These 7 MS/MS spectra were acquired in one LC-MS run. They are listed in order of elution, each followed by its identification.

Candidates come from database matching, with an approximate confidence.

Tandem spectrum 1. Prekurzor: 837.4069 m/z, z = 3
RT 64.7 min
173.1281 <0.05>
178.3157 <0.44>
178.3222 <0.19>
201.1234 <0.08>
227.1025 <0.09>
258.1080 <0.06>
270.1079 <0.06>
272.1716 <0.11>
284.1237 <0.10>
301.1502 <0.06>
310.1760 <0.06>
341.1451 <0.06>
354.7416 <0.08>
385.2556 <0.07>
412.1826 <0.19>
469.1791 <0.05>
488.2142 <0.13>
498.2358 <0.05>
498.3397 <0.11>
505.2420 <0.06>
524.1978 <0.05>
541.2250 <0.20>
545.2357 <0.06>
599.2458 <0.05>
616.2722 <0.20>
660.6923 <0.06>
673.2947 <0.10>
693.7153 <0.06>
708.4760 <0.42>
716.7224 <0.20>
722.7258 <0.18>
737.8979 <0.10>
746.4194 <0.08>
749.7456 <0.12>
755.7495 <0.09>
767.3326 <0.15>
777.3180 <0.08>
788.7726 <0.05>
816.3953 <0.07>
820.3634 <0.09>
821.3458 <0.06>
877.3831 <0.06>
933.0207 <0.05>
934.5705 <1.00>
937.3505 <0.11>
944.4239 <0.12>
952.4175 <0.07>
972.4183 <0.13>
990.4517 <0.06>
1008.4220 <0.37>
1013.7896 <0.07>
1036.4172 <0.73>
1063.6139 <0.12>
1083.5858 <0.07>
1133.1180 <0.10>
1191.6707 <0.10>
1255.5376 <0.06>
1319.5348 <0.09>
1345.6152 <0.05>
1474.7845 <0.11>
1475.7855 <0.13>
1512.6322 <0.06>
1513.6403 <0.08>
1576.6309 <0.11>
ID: TM[+15.9949]ADRGEC[+57.0215]VPGEQEPEPILIPR (0.90)
Share of listed intensity explained: 58%
Neutral mass: 2509.199 Da
Cleavage: one end was not made by the enzyme
Peak labels:
227.1025 int EP
258.1080 int EQ
272.1716 y2
284.1237 int PGE
354.7416 y6 2+
385.2556 y3
412.1826 int PGEQ
469.1791 b8 2+
498.3397 y4
541.2250 int PGEQE
708.4760 y6
737.8979 y13 2+
777.3180 b7
934.5705 y8
937.3505 b8
972.4183 b9-CH4SO
1008.4220 a9
1036.4172 b9
1063.6139 y9
1191.6707 y10
1255.5376 b12-CH4SO
1319.5348 b12
1474.7845 y13
1475.7855 y13 iso1
1512.6322 b14-CH4SO
1513.6403 b14-CH4SO iso1
1576.6309 b14

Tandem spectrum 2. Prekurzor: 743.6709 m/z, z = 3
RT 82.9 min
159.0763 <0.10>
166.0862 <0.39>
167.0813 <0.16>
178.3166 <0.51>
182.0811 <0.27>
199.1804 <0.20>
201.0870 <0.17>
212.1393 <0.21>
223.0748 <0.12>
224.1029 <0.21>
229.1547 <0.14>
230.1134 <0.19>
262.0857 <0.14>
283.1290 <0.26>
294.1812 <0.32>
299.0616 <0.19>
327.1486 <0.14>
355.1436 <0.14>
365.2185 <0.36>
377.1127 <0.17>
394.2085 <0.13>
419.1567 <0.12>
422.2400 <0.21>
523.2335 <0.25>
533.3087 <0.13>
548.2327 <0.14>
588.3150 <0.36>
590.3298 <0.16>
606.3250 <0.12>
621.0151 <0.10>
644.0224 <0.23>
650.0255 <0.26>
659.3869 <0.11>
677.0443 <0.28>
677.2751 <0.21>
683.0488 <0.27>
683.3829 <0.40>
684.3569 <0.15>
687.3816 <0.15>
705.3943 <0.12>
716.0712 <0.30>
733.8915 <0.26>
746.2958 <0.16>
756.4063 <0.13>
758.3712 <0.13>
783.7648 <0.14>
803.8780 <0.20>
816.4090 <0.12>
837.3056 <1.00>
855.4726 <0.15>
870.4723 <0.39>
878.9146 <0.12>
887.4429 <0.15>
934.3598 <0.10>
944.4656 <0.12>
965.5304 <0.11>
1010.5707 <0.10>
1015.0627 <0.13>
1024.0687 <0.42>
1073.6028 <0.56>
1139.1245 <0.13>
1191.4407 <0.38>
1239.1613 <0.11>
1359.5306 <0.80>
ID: KC[+57.0215]C[+57.0215]VEC[+57.0215]PPC[+57.0215]PAPPVAGPSVF (0.90)
Share of listed intensity explained: 34%
Neutral mass: 2227.991 Da
Cleavage: one end was not made by the enzyme
Peak labels:
166.0862 y1
294.1812 int PPV
355.1436 int C[+57.0215]PP
365.2185 int APPV
419.1567 b6 2+
422.2400 int PPVAG
523.2335 int PPC[+57.0215]PA
533.3087 int PAPPVA
548.2327 b4
677.2751 b5
837.3056 b6
870.4723 y9
934.3598 b7
1191.4407 b9
1359.5306 b11

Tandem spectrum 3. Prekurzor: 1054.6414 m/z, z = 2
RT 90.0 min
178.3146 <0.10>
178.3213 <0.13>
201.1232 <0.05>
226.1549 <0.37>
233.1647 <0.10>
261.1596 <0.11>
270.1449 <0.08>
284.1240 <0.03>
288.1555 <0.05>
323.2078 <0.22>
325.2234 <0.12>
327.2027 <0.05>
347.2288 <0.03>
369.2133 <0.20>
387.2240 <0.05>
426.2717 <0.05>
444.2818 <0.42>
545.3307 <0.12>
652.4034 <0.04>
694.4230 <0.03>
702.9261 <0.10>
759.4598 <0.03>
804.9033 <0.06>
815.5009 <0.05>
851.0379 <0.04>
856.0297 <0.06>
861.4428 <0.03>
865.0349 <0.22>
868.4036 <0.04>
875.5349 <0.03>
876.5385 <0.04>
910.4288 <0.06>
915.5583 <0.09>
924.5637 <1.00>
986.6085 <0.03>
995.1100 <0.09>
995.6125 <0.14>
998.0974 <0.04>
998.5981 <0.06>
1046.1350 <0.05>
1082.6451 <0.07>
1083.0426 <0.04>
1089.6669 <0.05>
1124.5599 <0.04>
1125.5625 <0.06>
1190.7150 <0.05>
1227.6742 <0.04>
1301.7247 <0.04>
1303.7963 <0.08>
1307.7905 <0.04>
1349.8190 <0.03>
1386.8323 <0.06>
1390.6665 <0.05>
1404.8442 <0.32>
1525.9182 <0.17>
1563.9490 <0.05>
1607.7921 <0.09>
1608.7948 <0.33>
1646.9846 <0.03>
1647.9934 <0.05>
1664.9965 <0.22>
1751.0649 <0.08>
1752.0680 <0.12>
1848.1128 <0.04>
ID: IFPPKPKDVLTITLTPKVT (0.99)
Share of listed intensity explained: 58%
Neutral mass: 2107.268 Da
Cleavage: one end was not made by the enzyme
Peak labels:
201.1232 y2-H2O
226.1549 int PK
233.1647 a2
261.1596 b2
323.2078 int PPK
325.2234 int PKV
327.2027 int TPK
347.2288 y3
426.2717 y4-H2O
444.2818 y4
545.3307 y5
759.4598 y7
915.5583 y17-H2O 2+
924.5637 y17 2+
995.1100 b18 2+
995.6125 b18 2+ iso1
998.0974 y18 2+
998.5981 y18 2+ iso1
1046.1350 p-NH3 2+
1349.8190 b12
1525.9182 y14
1563.9490 b14
1646.9846 b15-H2O
1647.9934 b15-H2O iso1
1664.9965 b15
1751.0649 y16
1752.0680 y16 iso1
1848.1128 y17

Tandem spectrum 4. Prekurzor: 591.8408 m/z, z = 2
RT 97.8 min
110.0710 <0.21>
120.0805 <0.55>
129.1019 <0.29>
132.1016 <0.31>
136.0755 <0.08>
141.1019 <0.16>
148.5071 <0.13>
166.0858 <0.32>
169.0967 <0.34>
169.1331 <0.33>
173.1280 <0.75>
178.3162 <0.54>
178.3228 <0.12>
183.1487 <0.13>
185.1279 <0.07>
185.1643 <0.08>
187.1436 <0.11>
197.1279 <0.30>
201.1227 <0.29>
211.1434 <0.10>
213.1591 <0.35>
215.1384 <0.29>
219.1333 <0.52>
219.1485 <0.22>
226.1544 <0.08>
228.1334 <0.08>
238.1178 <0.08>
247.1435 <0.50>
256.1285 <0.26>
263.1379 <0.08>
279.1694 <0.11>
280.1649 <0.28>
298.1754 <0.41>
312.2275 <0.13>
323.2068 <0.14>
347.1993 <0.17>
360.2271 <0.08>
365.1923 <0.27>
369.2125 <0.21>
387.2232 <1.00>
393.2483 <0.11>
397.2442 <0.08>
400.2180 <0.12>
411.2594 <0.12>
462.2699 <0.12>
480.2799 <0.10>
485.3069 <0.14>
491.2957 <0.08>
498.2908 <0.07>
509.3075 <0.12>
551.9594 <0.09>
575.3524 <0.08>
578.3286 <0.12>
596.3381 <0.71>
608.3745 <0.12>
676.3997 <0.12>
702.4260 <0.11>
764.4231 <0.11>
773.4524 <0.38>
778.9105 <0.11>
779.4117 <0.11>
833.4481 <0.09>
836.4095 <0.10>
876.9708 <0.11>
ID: SLPVTLGQPASI (0.99)
Share of listed intensity explained: 38%
Neutral mass: 1181.667 Da
Cleavage: one end was not made by the enzyme
Peak labels:
132.1016 y1
173.1280 a2
201.1227 b2
219.1333 y2
238.1178 int PAS-H2O
256.1285 int PAS
280.1649 b3-H2O
298.1754 b3
369.2125 y4-H2O
387.2232 y4
397.2442 b4
400.2180 int TLGQ
411.2594 int LPVT
480.2799 b5-H2O
498.2908 b5
596.3381 int PVTLGQ

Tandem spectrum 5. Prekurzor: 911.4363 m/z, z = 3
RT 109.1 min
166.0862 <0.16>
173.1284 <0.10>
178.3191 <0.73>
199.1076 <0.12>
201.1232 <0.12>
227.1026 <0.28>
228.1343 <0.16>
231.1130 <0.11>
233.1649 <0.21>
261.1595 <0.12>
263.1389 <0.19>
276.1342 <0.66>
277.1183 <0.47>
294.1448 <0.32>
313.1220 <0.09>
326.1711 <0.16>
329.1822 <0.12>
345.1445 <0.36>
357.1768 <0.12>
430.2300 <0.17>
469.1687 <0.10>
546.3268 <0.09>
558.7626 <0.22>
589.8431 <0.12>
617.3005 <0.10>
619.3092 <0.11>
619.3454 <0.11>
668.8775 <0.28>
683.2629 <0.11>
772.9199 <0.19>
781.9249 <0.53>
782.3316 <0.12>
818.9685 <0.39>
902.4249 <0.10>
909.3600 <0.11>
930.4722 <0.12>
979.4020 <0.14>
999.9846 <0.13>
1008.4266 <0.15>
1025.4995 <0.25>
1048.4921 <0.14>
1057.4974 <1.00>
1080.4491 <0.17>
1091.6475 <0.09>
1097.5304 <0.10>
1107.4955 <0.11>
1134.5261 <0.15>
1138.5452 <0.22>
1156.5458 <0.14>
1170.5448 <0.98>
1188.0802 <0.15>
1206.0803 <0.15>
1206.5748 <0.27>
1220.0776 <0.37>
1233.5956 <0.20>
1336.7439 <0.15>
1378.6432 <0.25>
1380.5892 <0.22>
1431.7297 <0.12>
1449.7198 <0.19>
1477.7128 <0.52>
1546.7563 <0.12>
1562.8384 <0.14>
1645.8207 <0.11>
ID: M[+15.9949]ISRTPEVTCVVVDVSHEDPEVQF (0.90)
Share of listed intensity explained: 41%
Neutral mass: 2731.287 Da
Peak labels:
166.0862 y1
276.1342 y2-H2O
277.1183 y2-NH3
294.1448 y2
326.1711 int PEV
357.1768 int EVQ
469.1687 int SHED
558.7626 b10-H2O 2+
617.3005 b11 2+
619.3092 y5
930.4722 b8
999.9846 b18 2+
1048.4921 b19-H2O 2+
1057.4974 b19 2+
1134.5261 b10
1170.5448 b21 2+
1220.0776 b22 2+
1233.5956 b11
1431.7297 b13
1546.7563 b14
1645.8207 b15

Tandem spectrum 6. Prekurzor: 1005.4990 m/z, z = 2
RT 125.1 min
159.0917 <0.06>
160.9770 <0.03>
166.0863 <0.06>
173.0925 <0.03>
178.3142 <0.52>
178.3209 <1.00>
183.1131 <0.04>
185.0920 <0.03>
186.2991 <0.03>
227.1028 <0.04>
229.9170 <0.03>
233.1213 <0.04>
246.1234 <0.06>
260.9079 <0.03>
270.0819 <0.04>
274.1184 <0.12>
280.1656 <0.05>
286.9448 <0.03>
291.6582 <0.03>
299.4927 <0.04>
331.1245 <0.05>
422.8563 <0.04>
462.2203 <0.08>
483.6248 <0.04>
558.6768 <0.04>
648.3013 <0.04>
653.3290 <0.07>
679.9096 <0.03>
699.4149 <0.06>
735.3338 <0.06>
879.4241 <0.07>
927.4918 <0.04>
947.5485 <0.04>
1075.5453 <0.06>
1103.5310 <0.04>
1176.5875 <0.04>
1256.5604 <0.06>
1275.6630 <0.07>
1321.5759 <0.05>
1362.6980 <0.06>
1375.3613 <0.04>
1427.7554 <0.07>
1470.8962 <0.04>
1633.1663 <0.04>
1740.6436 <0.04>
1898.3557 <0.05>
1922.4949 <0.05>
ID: VKDYFPEPVTVSWN[+0.9840]SGAL (0.85)
Share of listed intensity explained: 17%
Neutral mass: 2008.983 Da
Peak labels:
159.0917 imm. W
462.2203 y5
648.3013 y6
653.3290 b5
735.3338 y7
879.4241 b7
1075.5453 b9
1176.5875 b10
1275.6630 b11
1362.6980 b12

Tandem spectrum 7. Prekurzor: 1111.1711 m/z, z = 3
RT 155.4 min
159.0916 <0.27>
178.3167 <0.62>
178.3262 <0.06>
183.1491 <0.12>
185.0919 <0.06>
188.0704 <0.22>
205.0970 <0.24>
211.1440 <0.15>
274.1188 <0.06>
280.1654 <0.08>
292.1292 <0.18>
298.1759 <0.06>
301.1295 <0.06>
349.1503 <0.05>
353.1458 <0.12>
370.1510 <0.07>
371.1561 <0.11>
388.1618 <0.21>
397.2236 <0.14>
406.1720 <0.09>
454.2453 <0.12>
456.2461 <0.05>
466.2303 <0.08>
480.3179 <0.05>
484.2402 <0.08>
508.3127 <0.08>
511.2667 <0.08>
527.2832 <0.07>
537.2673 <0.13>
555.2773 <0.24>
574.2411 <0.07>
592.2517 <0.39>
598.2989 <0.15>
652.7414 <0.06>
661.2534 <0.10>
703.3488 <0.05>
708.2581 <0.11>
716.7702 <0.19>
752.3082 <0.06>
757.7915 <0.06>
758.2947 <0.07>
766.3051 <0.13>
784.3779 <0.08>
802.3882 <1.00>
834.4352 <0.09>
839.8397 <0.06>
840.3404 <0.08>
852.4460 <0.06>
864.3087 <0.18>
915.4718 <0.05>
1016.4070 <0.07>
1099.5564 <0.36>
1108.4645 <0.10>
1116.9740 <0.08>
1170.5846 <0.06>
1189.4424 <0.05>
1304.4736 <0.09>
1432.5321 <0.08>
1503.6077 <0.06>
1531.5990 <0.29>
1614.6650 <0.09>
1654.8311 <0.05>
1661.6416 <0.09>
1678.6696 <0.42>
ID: C[+57.0215]GNM[+15.9949]DRNPNNDQVFPN[+0.9840]GTLAPSIPIWGGSW (0.90)
Share of listed intensity explained: 79%
Neutral mass: 3330.491 Da
Peak labels:
159.0916 imm. W
183.1491 int IP-CO
185.0919 int PS
205.0970 y1
211.1440 int IP
274.1188 y2-H2O
280.1654 int PSI-H2O
292.1292 y2
298.1759 int PSI
301.1295 int WGG
349.1503 y3
371.1561 int PN[+0.9840]GT
388.1618 y4-H2O
397.2236 int PIW
406.1720 y4
454.2453 int PIWG
484.2402 int PN[+0.9840]GTL
508.3127 int PSIPI
511.2667 int PIWGG
555.2773 int PN[+0.9840]GTLA
574.2411 y5-H2O
592.2517 y5
598.2989 int PIWGGS
652.7414 b11 2+
708.2581 b12-NH3 2+
716.7702 b12 2+
757.7915 b13-NH3 2+
758.2947 b13-NH3 2+ iso1
766.3051 b13 2+
784.3779 y7-H2O
802.3882 y7
839.8397 b14 2+
840.3404 b14 2+ iso1
864.3087 b7
915.4718 y8
1016.4070 b18-NH3 2+
1099.5564 y10
1108.4645 b20-NH3 2+
1116.9740 b20 2+
1170.5846 y11
1189.4424 b10
1304.4736 b11
1432.5321 b12
1503.6077 a13
1531.5990 b13
1614.6650 b14-CH4SO
1661.6416 b14-NH3
1678.6696 b14

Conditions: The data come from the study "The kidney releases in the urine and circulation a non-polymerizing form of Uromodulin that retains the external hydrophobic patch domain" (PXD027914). Sample organism: Homo sapiens. Peptides were generated by digestion with chymotrypsin. MS/MS fragmentation: HCD.